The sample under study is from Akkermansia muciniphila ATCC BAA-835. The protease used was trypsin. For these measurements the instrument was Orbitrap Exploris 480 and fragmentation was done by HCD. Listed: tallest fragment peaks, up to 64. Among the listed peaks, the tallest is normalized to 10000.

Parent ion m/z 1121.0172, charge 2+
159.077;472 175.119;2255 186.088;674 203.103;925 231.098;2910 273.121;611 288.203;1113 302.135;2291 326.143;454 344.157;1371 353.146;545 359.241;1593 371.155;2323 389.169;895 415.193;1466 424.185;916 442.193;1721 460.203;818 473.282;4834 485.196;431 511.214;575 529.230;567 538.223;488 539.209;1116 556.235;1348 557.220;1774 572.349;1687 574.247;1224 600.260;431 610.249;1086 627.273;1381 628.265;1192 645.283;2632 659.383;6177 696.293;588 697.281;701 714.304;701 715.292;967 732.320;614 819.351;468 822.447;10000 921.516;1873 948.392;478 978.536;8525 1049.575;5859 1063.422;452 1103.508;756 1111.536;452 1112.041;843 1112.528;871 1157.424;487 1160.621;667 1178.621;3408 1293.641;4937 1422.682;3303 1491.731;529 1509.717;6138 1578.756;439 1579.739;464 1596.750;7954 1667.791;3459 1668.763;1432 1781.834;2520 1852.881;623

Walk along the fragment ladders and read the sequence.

The precursor has m/z 1121.0172 and charge 2+, which gives a neutral mass of 2240.020 Da.

y ladder, read from the C-terminal end, beginning with water plus a proton (19.018):
y1 175.119: +156.101 = R
y2 288.203: +113.084 = L/I
y3 359.241: +71.038 = A
y4 473.282: +114.041 = N
y5 572.349: +99.067 = V
y6 659.383: +87.034 = S
y7 822.447: +163.064 = Y
y8 921.516: +99.069 = V
y9 978.536: +57.020 = G
y10 1049.575: +71.039 = A
y11 1178.621: +129.046 = E
y12 1293.641: +115.020 = D
y13 1422.682: +129.041 = E
y14 1509.717: +87.035 = S
y15 1596.750: +87.033 = S
y16 1667.791: +71.041 = A
y17 1781.834: +114.043 = N
y18 1852.881: +71.047 = A
Interval from the last y ion to the full peptide (MH+): 388.15 = an unassigned stretch

The b-ion series, read from the N-terminus, with a start of 1.007 (one proton):
b2 231.098: +230.091 = tentatively E + T, or M + V, order unknown
b3 302.135: +71.037 = A
b4 389.169: +87.034 = S
b5 460.203: +71.034 = A
b6 574.247: +114.044 = N
b7 645.283: +71.036 = A
b8 732.320: +87.037 = S
b9 819.351: +87.031 = S
b10 948.392: +129.041 = E
b11 1063.422: +115.030 = D

The steps fix [gap 230.091]ASANASSEDEAGVYSVNALR, where a mass stands for residues that they leave open. L stands for leucine or isoleucine, which have the same mass.

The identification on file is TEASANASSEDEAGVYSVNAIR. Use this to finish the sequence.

The gap of 230.091 is TE, calculated 230.090.
Its calculated mass is 2240.019 Da, and the precursor gives 2240.020.

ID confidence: near certain
Peak assignments:
175.119 → y1
288.203 → y2
359.241 → y3
473.282 → y4
572.349 → y5
659.383 → y6
822.447 → y7
921.516 → y8
978.536 → y9
1049.575 → y10
1178.621 → y11
1293.641 → y12
1422.682 → y13
1509.717 → y14
1596.750 → y15
1667.791 → y16
1781.834 → y17
1852.881 → y18
231.098 → b2
302.135 → b3
389.169 → b4
460.203 → b5
574.247 → b6
645.283 → b7
732.320 → b8
819.351 → b9
948.392 → b10
1063.422 → b11
1578.756 → y15-H2O
1579.739 → y15-NH3
371.155 → b4-H2O
442.193 → b5-H2O
556.235 → b6-H2O
557.220 → b6-NH3
627.273 → b7-H2O
714.304 → b8-H2O
715.292 → b8-NH3
203.103 → a2
159.077 → int AS
186.088 → int AN
273.121 → int SAN
344.157 → int ASAN